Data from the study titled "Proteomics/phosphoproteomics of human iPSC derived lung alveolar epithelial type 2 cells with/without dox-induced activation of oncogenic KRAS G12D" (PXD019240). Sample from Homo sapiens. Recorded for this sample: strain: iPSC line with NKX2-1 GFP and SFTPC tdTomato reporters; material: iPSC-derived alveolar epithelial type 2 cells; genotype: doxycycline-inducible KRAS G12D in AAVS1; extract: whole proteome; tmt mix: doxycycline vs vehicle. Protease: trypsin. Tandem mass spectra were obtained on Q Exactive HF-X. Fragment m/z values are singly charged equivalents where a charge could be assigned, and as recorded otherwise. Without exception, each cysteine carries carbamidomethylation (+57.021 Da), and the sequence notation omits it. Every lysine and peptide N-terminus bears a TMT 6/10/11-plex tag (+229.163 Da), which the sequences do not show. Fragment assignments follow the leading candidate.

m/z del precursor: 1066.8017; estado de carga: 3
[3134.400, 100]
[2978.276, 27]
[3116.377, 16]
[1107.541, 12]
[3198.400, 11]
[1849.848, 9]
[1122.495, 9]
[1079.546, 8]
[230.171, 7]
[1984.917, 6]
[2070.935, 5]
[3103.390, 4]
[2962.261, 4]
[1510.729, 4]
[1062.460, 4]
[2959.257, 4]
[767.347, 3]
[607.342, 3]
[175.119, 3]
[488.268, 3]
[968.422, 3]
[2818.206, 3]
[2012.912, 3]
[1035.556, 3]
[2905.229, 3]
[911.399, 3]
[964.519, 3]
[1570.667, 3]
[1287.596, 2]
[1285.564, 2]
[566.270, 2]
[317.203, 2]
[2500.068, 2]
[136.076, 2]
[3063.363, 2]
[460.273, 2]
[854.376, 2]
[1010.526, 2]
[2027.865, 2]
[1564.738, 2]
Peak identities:
ion	m/z
y1	175.119
y6	566.270
y9	767.347
y10	854.376
y11	911.399
y12	968.422
y14	1122.495
y15	1285.564
y19	1570.667
b1	317.203
b3	488.268
b9	1107.541
y24-CH4SO	2027.865
y29-CH4SO	2500.068
y32-CH4SO	2818.206
b14-CH4SO	1564.738
b18-CH4SO	1849.848
b19-CH4SO	2012.912
a3	460.273
a9	1079.546
precursor	3198.400
imm Y	136.076
tag ion	230.171
Best hit: SGNFGGSRN(deam)M(ox)GGPYGGGNYGPGGSGGSGGYGGR (prob. 90%)
PTMs: deamidation on N9 and oxidation on M10 | Chemical formula: C129[13C]4H193N42[15N]O48S | Monoisotopic mass: 3197.3808 Da | Mass error: +0.8 ppm | Share of listed intensity explained: 34% | Cleavages seen: 12 of 32 | Protein match: Heterogeneous nuclear ribonucleoproteins A2/B1 (HNRNPA2B1, P22626) | Protein positions: 318-350 | Neutral mass: 3197.383 Da